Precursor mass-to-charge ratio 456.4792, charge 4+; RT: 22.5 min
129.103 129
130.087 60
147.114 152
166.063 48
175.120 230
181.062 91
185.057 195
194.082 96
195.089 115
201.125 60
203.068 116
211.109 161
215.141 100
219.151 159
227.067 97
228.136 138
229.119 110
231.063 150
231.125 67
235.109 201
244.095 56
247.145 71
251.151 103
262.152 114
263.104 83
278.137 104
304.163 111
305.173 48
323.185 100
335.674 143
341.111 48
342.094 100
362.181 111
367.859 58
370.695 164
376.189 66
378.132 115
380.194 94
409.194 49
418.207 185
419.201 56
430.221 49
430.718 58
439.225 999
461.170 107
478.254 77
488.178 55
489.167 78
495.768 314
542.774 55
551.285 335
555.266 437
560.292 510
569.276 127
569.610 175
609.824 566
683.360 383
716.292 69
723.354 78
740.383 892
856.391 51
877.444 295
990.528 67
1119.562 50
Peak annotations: 175.120 y1, 195.089 int. HG, 201.125 int. VE-28, 203.068 int. DD-28, 211.109 b2-17, 219.151 int. FV-28, 228.136 b2, 229.119 int. VE, 231.063 int. DD, 235.109 int. DF-28, 244.095 int. QD, 247.145 int. FV, 251.151 int. IH, 263.104 int. DF, 278.137 y4^2+, 304.163 y2, 323.185 int. HGK, 362.181 y6-17^2+, 370.695 y6^2+, 376.189 int. FVE, 378.132 int. DDF, 380.194 int. EIH, 418.207 y3, 430.221 y7-18^2+, 439.225 y7^2+, 495.768 y8^2+, 551.285 y9-18^2+, 555.266 y4, 560.292 y9^2+, 609.824 y10^2+, 683.360 y5, 723.354 y6-17, 740.383 y6, 877.444 y7, 990.528 y8, 1119.562 y9
Match: VQDDFVEIHGKHNER
How sure: secure, 99%
Mods: none
Formula: C78H119N25O26
Calculated monoisotopic mass: 1821.8758 Da
Mass error: +6.5 ppm
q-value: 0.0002
Protein match: Alpha-crystallin A chain (CRYAA, P02489)
Protein positions: 89-103
Taxon: Homo sapiens
Residues the ladder does not order: V1-Q2, D3-F5

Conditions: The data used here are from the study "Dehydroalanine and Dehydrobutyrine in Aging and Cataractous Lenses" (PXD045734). Taxonomy: Homo sapiens. Experimental condition: material: lens fiber cells; extract: urea-insoluble fraction. The protease used was trypsin. Which instrument and fragmentation? Q Exactive and HCD.